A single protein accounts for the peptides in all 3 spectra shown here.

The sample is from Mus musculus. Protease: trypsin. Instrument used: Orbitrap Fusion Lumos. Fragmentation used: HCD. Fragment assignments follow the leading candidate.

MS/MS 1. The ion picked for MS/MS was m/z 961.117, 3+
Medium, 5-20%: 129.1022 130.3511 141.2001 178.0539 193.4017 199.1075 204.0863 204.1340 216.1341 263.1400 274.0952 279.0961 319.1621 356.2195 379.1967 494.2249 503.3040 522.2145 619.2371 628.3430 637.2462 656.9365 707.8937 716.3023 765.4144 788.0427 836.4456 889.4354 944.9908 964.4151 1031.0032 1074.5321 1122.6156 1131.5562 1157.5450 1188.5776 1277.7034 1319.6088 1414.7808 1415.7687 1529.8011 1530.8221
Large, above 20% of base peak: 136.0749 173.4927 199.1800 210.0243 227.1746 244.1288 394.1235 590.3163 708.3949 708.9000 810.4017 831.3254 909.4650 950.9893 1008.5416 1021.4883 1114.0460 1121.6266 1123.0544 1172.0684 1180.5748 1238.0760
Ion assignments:
- 1123.0544: y22^2
- 244.1288: b3
- 810.4017: y8
- 136.0749: Imm-Y
- 909.4650: y9
- 394.1235: int. YDD
- 1238.0760: y24^2
- 1172.0684: y23-17^2
- 708.9000: y14^2 M+2
- 831.3254: b16^2
- 708.3949: y14^2 M+1
- 590.3163: y6
- 1114.0460: y22-18^2
- 1180.5748: y23^2
- 1121.6266: y11
- 950.9893: y19^2
- 1008.5416: y10
- 1277.7034: y13
- 1319.6088: y25^2
- 1414.7808: y14
- 707.8937: y14^2
- 204.1340: y2
- 1074.5321: y21^2
- 637.2462: b6
- 319.1621: y3
- 129.1022: y1-18
- 1031.0032: y20^2
- 279.0961: int. YD
- 716.3023: b7-18
- 765.4144: y15^2
- 1529.8011: y15
- 522.2145: b5
- 216.1341: a3
- 619.2371: b6-18
- 494.2249: a5
- 263.1400: int. VY
Match: SGVYDDPSC(+57.02)TGNVN(+0.98)HGVLVVGYGTLDGK - fairly high

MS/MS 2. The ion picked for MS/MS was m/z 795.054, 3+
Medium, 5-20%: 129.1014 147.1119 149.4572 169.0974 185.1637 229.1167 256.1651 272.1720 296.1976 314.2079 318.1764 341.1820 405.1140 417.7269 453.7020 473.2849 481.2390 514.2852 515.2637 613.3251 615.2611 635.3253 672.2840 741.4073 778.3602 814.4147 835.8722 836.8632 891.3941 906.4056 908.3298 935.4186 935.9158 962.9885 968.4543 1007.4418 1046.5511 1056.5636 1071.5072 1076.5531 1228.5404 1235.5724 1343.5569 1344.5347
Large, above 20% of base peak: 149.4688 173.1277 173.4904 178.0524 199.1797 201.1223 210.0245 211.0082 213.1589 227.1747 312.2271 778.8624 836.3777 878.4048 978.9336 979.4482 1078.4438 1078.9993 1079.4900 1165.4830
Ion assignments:
- 199.1797: a2
- 227.1747: b2
- 978.9336: y17^2
- 836.3777: y14^2 M+1
- 1078.9993: y19^2
- 778.8624: y13^2 M+1
- 778.3602: y13^2
- 1343.5569: y11
- 835.8722: y14^2
- 129.1014: y1-18
- 314.2079: b3
- 935.9158: y16^2 M+1
- 296.1976: b3-18
- 891.3941: y15-17^2
- 318.1764: y3
- 481.2390: y4
- 935.4186: y16^2
- 672.2840: y11^2
- 1228.5404: y10
- 147.1119: y1
Match: LISLSAQN(+0.98)LVDC(+57.02)SNEEKYGNK - fairly high

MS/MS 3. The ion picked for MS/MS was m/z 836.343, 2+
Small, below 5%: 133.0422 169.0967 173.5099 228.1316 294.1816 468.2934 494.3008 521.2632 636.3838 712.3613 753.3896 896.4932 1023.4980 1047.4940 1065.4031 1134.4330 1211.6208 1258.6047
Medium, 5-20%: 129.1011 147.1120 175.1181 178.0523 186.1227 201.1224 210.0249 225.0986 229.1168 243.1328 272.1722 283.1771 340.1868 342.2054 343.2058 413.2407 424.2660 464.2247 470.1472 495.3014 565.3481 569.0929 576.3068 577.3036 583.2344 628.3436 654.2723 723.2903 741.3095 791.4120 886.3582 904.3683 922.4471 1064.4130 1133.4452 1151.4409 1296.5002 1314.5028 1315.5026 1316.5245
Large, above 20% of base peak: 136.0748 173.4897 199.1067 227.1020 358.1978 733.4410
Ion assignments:
- 358.1978: y3
- 136.0748: Imm-Y
- 340.1868: y3-18
- 243.1328: y2-18
- 1296.5002: b11-18
- 654.2723: b6
- 583.2344: b5
- 1315.5026: b11 M+1
- 1314.5028: b11
- 741.3095: b7
- 1064.4130: b9
- 1151.4409: b10
- 886.3582: b8-18
- 1133.4452: b10-18
- 225.0986: a2
- 470.1472: b4
- 904.3683: b8
- 723.2903: b7-18
- 521.2632: y4
Match: N(+0.98)HC(+57.02)GIASYC(+57.02)SYPEI - high

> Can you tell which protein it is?
Cathepsin S (Ctss, O70370).

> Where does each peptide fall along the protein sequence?
LISLSAQNLVDCSNEEKYGNK (167-187), SGVYDDPSCTGNVNHGVLVVGYGTLDGK (273-300), NHCGIASYCSYPEI (327-340).

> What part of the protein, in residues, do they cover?
63 of 340 amino acid residues (19%).